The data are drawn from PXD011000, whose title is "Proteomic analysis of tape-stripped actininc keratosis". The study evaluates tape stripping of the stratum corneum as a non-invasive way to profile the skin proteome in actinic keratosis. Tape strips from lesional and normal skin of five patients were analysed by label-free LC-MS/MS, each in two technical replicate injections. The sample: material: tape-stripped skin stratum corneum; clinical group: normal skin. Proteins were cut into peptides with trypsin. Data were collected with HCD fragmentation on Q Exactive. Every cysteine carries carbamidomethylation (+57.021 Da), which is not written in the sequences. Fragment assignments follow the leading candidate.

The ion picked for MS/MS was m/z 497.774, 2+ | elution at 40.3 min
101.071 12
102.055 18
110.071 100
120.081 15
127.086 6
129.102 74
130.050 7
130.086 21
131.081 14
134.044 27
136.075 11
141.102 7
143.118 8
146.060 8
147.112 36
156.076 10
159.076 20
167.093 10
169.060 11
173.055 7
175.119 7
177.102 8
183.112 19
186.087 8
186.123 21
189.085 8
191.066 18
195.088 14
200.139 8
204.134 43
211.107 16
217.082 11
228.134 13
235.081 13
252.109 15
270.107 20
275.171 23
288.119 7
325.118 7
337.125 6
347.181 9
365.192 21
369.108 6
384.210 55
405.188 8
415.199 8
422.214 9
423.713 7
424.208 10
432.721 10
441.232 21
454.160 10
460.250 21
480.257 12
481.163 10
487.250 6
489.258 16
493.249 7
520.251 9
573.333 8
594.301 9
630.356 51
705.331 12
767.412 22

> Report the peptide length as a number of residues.
10 residues.

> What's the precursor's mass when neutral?
That works out to 993.533 Da: (m/z − 1.00728) × 2.

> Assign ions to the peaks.
m/z 101.071: imm. Q
m/z 110.071: imm. H
m/z 129.102: y1-H2O
m/z 130.086: y1-NH3
m/z 147.112: y1
m/z 167.093: internal HG-CO
m/z 186.087: internal GQ
m/z 186.123: y2-H2O
m/z 195.088: internal HG
m/z 200.139: a2
m/z 204.134: y2
m/z 211.107: b2-NH3
m/z 228.134: b2
m/z 252.109: internal NH
m/z 275.171: y3
m/z 347.181: b3-H2O
m/z 365.192: b3
m/z 384.210: y8^2
m/z 405.188: b4-NH3
m/z 422.214: b4
m/z 432.721: y9-NH3^2
m/z 441.232: y9^2
m/z 460.250: y5
m/z 489.258: precursor-NH3^2
m/z 573.333: y6
m/z 630.356: y7
m/z 767.412: y8

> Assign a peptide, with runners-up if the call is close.
INHGIGQAGK (confidence 99%)

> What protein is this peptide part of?
Suprabasin (SBSN, Q6UWP8), residues 101 to 110.

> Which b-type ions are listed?
b2, b3 and b4.

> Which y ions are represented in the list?
y1, y2, y3, y5, y6, y7, y8 and y9.

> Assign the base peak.
The ion at m/z 110.071 is imm. H, corresponding to the immonium ion of histidine.